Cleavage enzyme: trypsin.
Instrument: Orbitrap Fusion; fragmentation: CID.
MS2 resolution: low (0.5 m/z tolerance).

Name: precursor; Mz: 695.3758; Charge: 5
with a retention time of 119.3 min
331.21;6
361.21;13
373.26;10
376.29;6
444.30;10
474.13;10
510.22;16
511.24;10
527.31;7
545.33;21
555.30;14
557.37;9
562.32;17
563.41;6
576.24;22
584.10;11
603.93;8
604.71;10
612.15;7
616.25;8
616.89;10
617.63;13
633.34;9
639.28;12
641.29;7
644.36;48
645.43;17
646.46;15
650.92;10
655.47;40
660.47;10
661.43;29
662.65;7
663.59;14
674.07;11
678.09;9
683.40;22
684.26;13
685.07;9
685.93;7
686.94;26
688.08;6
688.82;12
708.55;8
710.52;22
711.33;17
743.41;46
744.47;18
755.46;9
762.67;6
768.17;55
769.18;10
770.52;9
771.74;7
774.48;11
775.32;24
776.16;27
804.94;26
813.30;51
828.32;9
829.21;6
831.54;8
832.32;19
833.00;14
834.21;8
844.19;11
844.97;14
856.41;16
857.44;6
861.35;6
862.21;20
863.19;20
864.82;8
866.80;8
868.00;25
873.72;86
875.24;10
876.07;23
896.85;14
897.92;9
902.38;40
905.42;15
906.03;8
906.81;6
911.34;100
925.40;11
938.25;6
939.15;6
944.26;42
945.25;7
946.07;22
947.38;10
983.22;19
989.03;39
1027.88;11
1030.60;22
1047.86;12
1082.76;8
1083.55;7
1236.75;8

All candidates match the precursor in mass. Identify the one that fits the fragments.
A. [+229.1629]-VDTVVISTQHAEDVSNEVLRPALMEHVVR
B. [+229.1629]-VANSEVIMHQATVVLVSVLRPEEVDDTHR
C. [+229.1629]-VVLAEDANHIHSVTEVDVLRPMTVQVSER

A, [+229.1629]-VDTVVISTQHAEDVSNEVLRPALMEHVVR.

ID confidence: 99%
Assigned peaks: 768.17 [y20(3+)], 813.30 [b13(2+)], 644.36 [b4], 743.41 [b5], 944.26 [y25(3+)], 655.47 [b10(2+) or y17(3+)], 545.33 [b3], 744.47 [b5 M+1], 645.43 [b4 M+1], 510.22 [y4], 856.41 [b6], 639.28 [y5], 373.26 [y3], 444.30 [b2], 755.46 [b12(2+)], 770.52 [y6], 906.03 [b15(2+)], 1082.76 [y19(2+)], 527.31 [b3-H2O], 857.44 [b6 M+1]